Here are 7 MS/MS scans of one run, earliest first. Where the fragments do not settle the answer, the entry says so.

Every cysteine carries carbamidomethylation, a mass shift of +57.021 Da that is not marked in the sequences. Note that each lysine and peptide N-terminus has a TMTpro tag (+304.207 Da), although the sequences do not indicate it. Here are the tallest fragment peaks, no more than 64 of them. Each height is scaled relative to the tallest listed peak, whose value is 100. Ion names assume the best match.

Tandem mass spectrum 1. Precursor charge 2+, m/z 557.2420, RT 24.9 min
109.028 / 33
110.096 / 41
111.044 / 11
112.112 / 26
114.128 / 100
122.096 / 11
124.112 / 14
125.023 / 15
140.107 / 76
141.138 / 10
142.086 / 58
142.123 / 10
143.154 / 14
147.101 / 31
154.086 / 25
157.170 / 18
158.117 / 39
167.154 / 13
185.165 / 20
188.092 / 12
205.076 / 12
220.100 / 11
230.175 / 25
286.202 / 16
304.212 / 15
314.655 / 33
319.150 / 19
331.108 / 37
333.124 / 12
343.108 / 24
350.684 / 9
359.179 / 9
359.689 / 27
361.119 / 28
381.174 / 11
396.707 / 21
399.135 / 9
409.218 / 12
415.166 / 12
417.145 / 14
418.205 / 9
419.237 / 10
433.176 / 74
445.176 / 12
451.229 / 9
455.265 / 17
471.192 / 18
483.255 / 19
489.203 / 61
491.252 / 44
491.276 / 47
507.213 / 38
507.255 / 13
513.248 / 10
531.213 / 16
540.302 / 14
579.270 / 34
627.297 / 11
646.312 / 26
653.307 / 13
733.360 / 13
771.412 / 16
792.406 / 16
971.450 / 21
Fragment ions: no assignments
Match: unassigned

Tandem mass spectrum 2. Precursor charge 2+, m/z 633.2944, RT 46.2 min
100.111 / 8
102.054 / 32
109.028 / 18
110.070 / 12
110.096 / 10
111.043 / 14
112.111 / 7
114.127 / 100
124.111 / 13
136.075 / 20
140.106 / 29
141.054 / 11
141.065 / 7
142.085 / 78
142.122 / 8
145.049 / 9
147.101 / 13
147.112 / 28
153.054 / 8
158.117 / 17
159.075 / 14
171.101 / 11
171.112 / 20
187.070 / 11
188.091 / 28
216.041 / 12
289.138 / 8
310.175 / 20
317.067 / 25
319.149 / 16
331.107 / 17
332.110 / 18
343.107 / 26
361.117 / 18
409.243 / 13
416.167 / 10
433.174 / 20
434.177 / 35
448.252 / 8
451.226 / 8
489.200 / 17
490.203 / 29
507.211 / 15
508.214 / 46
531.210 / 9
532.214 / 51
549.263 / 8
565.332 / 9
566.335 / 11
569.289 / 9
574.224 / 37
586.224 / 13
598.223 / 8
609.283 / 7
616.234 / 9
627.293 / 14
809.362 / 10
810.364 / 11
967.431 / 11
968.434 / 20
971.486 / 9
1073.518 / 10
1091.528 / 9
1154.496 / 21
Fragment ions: no assignments
Match: unassigned

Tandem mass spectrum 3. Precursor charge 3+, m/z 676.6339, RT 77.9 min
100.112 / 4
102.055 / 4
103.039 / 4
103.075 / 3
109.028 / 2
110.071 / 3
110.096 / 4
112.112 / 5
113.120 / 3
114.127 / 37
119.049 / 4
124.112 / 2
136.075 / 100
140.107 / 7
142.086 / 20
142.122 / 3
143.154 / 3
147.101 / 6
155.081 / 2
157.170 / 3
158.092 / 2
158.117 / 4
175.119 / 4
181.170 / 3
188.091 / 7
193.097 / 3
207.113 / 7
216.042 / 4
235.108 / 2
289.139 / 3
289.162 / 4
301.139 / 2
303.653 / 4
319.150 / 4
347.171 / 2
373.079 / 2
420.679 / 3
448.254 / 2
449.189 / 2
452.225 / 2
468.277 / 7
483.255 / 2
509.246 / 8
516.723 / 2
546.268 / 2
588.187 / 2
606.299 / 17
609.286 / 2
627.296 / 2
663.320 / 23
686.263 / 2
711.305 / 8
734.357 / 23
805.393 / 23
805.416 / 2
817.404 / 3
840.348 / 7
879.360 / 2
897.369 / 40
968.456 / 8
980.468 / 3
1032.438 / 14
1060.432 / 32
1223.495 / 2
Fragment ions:
175.119,y1
289.162,y3
452.225,y4
509.246,y5
606.299,y6
303.653,y6++
663.320,y7
734.357,y8
805.393,y9
968.456,y10
468.277,b1
711.305,b2
840.348,b3
897.369,b4
1060.432,b5
1223.495,b6
158.092,y1-NH3
879.360,b4-H2O
1032.438,a5
155.081,int(GP)
207.113,int(YA-CO)
235.108,int(YA)
373.079,int(Y[Phospho]E)
102.055,immonium E
136.075,immonium Y
216.042,immonium Y(ph)
Match: YY[Phospho]EGYYAAGPGYGGR
How sure: 95%
Runners-up: n/a

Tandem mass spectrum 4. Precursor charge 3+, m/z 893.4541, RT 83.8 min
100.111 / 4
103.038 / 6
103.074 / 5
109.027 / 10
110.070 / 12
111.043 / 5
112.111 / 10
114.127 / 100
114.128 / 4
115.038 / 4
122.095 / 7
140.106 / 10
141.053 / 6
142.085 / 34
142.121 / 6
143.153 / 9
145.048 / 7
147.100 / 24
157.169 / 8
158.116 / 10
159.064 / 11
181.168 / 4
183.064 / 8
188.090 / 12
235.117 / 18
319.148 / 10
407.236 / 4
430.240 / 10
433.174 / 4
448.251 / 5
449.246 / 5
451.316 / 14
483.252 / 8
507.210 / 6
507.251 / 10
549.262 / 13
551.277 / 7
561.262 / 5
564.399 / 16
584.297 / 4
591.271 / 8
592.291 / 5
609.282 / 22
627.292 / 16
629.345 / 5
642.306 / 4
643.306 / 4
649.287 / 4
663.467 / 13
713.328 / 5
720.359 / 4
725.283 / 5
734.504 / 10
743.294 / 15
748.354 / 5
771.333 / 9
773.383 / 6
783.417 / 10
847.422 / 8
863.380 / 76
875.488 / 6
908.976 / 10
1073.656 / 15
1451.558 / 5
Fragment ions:
451.316,y1
564.399,y2
663.467,y3
734.504,y4
1073.656,y7
649.287,b2
748.354,b3
863.380,b4
720.359,a3
743.294,int(PHTYED)
110.070,immonium H
Match: TY[Phospho]VDPHTYEDPNQAVLK
How sure: 99%
Runners-up: n/a

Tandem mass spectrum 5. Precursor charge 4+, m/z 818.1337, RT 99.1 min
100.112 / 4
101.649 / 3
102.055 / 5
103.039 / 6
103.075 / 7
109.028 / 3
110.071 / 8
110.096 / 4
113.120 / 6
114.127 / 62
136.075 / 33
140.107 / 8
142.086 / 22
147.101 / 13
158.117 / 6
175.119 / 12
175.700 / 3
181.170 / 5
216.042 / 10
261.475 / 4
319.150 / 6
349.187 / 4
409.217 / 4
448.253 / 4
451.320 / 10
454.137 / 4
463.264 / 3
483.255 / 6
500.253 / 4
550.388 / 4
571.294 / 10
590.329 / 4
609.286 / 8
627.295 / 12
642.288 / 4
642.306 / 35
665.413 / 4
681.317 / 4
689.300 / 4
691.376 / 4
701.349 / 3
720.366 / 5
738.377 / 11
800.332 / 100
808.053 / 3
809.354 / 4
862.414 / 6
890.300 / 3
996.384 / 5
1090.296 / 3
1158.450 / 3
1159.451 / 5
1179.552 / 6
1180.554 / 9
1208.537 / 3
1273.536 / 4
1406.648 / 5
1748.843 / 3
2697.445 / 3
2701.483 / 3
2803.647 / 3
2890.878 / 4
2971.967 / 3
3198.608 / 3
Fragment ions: no assignments
Match: unassigned

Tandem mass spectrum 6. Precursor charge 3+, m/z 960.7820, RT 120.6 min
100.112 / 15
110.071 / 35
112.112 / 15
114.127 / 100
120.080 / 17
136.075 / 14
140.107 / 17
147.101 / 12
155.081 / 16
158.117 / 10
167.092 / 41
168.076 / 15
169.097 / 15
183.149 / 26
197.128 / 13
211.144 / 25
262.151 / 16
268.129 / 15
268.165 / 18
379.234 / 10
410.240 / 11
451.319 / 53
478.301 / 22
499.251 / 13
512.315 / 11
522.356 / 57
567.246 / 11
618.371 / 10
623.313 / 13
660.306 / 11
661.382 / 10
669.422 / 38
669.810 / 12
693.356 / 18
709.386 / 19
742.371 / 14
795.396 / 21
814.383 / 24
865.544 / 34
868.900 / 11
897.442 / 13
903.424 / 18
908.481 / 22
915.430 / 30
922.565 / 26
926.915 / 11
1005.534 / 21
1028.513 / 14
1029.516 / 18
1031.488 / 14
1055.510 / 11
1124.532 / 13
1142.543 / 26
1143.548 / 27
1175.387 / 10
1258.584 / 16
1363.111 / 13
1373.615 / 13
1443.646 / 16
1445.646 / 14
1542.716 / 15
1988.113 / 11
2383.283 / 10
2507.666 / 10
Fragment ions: no assignments
Match: no confident match

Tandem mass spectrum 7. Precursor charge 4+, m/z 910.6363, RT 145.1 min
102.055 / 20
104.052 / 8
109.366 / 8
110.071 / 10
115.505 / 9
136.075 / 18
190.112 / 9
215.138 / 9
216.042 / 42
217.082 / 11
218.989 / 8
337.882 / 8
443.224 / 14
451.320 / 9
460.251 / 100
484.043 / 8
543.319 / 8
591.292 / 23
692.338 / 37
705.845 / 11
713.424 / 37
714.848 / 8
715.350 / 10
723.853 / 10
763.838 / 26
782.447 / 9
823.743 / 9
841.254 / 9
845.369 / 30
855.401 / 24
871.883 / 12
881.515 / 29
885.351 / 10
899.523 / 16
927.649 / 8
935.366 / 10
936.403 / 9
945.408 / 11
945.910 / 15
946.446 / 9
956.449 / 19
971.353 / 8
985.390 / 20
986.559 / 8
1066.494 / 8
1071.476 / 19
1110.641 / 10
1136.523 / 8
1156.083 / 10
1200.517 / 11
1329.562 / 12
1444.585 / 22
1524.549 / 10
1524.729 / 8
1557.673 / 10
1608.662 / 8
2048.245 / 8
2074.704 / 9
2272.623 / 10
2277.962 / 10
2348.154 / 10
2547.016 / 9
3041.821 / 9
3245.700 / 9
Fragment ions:
460.251,y4
591.292,y5
692.338,y6
855.401,y7
956.449,y8
1071.476,y9
1200.517,y10
1329.562,y11
1444.585,y12
1557.673,y13
543.319,b2
713.424,b4
899.523,b6
986.559,b7
763.838,b11++
885.351,b12++
985.390,b14++
443.224,y4-NH3
782.447,b5-H2O
881.515,b6-H2O
714.848,b11-H3PO4++
871.883,b13-H3PO4++
936.403,b14-H3PO4++
217.082,int(SE)
102.055,immonium E
104.052,immonium M
110.071,immonium H
136.075,immonium Y
216.042,immonium Y(ph)
715.350,b11-H3PO4++ M+1
Match: THAVSVSET[Phospho]DDY[Phospho]AEIIDEEDTYTMPSTR
How sure: 95%
Runners-up: THAVSVS[Phospho]ETDDY[Phospho]AEIIDEEDTYTMPSTR, probability 5%
The fragments leave the site open.

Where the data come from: Biological source: Homo sapiens. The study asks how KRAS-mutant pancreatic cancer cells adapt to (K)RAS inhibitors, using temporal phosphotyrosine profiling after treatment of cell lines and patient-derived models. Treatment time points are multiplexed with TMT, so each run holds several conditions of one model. Tryptic peptides TMT-labelled and pooled; phosphotyrosine immunoprecipitation (4G10, PT66) then Fe-NTA cleanup; C18 capillary nanoLC, DDA on Orbitrap Exploris 480; crude total peptides run on Q Exactive Plus for channel normalisation. Sample conditions: strain: SW1990; material: pancreatic cancer cells. enzyme=trypsin. Acquisition details: instrument Orbitrap Exploris 480, fragmentation HCD.